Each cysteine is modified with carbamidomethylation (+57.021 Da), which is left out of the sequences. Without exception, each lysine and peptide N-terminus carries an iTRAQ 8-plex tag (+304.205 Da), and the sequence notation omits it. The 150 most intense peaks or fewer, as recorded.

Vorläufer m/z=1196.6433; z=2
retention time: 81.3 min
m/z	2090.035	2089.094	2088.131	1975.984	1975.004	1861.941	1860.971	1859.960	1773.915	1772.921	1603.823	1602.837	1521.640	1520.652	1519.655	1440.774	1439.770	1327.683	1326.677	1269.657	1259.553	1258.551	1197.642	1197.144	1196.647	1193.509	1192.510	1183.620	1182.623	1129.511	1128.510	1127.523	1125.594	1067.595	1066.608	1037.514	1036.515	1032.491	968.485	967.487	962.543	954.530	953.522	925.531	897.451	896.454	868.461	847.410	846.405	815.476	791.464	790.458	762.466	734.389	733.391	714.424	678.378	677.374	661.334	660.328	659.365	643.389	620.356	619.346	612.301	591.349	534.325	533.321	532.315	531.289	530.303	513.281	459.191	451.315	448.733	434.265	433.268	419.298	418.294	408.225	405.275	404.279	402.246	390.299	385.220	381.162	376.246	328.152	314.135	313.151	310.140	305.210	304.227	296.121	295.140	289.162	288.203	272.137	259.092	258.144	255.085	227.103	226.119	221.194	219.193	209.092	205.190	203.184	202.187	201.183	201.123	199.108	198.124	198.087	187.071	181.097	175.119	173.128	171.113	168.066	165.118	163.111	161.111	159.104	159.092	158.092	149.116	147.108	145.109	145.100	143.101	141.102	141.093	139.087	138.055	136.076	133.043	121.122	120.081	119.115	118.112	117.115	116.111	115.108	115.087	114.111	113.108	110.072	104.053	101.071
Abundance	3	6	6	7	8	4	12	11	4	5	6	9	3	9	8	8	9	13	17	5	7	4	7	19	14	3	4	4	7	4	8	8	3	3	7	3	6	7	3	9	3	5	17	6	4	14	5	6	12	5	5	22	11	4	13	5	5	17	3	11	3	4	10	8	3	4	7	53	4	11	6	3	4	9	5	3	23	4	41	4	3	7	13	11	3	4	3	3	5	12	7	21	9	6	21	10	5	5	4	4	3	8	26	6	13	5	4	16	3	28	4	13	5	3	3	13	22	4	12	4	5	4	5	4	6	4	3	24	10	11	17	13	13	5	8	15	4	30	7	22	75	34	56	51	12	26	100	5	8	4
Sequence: IDSGLYLGSGYFTAIQNLR
Probability correct: 99%
PTMs: only the fixed ones
Elemental formula: C102[13C]7H170N27[15N]O32
Monoisotopic mass: 2391.2741 Da
Error: -0.9 ppm
Cleavages seen: 18 of 18
Organism: Homo sapiens
Measured neutral mass: 2391.272 Da
Annotated peaks: 101.07 Imm-Q | 113.11 tag reporter | 114.11 tag reporter | 115.11 tag reporter | 116.11 tag reporter | 117.12 tag reporter | 118.11 tag reporter | 119.12 tag reporter | 121.12 tag reporter | 136.08 Imm-Y | 158.09 y1-NH3 | 175.12 y1 | 258.14 internal SGL | 288.20 y2 | 305.21 cleaved tag | 385.22 y3-NH3 | 390.30 a1 | 402.25 y3 | 418.29 b1 | 419.30 b1 isotope | 513.28 y4-NH3 | 530.30 y4 | 533.32 b2 | 534.33 b2 isotope | 620.36 b3 | 643.39 y5 | 659.37 b4-H2O | 677.37 b4 | 678.38 b4 isotope | 714.42 y6 | 762.47 a5 | 790.46 b5 | 791.46 b5 isotope | 815.48 y7 | 925.53 a6 | 953.52 b6 | 954.53 b6 isotope | 962.54 y8 | 1066.61 b7 | 1125.59 y9 | 1182.62 y10 | 1183.62 y10 isotope | 1196.65 precursor^2 | 1197.14 precursor^2 isotope | 1197.64 precursor^2 2nd isotope | 1269.66 y11 | 1326.68 y12 | 1327.68 y12 isotope | 1439.77 y13 | 1440.77 y13 isotope | 1602.84 y14 | 1772.92 y16 | 1773.92 y16 isotope | 1859.96 y17 | 1860.97 y17 isotope | 1975.00 y18

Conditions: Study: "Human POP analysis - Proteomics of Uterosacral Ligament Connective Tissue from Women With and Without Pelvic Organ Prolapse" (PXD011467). The biological material was derived from Homo sapiens. The proteins were cleaved with trypsin. Acquisition was done on Q Exactive.